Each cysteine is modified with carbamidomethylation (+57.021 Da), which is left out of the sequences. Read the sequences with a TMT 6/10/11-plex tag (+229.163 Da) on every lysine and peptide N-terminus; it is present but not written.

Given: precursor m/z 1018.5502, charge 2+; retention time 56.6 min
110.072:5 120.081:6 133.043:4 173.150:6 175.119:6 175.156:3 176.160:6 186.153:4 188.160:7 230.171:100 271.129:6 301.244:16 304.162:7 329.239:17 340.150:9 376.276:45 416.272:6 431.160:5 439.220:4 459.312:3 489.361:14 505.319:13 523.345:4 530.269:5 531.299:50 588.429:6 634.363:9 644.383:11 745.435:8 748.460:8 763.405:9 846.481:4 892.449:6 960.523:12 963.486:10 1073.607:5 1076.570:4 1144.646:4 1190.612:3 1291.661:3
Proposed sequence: VSDLTTNLAEEEEK
P(correct): 99%
PTMs: only the fixed ones
Calculated monoisotopic mass: 2035.0727 Da
Precursor error: +6.5 ppm
Cleavages seen: 13 of 13
Protein match: Myosin-11 (Myh11, O08638)
Organism: Mus musculus
Observed mass: 2035.086 Da
Fragment assignments: 230.17 intact tag | 301.24 a1 | 329.24 b1 | 376.28 y1 | 416.27 b2 | 505.32 y2 | 531.30 b3 | 634.36 y3 | 644.38 b4 | 745.44 b5 | 763.41 y4 | 846.48 b6 | 892.45 y5 | 960.52 b7 | 963.49 y6 | 1073.61 b8 | 1076.57 y7 | 1144.65 b9 | 1190.61 y8 | 1291.66 y9

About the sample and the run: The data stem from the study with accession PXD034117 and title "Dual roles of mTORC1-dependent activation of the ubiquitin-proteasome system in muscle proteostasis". Organism(s): Mus musculus. Sample details: material: skeletal muscle. The proteins underwent trypsin digestion. MS/MS acquired on Q Exactive HF.